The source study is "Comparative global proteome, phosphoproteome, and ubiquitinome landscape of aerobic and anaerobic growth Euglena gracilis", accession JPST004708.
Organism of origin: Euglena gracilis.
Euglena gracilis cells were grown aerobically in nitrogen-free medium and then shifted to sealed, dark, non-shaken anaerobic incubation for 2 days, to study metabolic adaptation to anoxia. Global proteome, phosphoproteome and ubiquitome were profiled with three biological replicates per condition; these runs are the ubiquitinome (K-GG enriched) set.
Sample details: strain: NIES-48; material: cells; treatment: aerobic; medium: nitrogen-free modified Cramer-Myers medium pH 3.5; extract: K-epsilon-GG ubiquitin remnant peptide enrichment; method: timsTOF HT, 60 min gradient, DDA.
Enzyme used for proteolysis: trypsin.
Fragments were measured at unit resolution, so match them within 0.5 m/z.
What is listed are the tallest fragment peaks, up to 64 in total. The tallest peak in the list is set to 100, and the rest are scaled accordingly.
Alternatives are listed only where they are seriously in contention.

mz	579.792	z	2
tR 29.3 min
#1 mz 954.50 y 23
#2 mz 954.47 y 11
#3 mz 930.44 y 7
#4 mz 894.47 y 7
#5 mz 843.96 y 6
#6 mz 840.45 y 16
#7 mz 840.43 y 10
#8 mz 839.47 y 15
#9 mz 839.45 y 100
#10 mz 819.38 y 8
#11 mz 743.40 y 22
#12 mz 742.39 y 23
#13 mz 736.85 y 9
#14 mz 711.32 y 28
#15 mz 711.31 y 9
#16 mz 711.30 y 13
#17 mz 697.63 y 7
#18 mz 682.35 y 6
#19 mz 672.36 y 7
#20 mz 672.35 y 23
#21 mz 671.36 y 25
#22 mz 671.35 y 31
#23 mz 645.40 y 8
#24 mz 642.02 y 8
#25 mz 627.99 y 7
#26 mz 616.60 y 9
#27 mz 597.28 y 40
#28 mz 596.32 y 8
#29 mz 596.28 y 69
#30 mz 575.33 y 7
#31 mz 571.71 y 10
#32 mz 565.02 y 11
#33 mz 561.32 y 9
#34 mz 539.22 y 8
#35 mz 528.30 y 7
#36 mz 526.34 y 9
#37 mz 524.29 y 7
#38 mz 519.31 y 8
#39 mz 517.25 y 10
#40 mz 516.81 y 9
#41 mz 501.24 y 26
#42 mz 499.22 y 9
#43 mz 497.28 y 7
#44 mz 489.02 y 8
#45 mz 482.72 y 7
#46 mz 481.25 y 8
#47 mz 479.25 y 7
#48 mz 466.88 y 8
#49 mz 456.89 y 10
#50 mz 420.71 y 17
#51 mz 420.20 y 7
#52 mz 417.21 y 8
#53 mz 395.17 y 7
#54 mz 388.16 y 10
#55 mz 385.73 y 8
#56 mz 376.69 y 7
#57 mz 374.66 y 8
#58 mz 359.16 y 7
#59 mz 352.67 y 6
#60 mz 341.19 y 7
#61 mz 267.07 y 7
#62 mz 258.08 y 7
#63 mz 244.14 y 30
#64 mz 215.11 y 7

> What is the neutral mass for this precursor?
The expression (m/z − 1.00728) × 2 evaluates to 1157.569 Da.

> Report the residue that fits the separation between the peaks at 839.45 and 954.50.
A residue mass of 115.03, that of aspartate (D), matches the observed gap of 115.05.

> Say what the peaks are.
y2 244.14
y3-H2O 341.19
y3 359.16
b4 417.21
y9++ 420.20
y5 501.24
a6 517.25
y6-H2O 596.28
y7 671.35
b8-H2O 711.32
y8 742.39
y9 839.45
y10 954.50

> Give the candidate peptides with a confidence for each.
GFDPAGLAADPK (prob. 99%)

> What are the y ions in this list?
y2, y3, y5, y7, y8, y9 and y10.

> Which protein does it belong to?
Chloroplast light-harvesting complex I protein (Lhca5, A8HPC6), residues 217 to 228; it is shared, with other genes numbering 3.

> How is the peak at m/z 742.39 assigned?
The m/z 742.39 peak is y8, meaning the last 8 residues (AGLAADPK), charge 1+.

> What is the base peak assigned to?
The ion at m/z 839.45 is y9, corresponding to the last 9 residues (PAGLAADPK), charge 1+.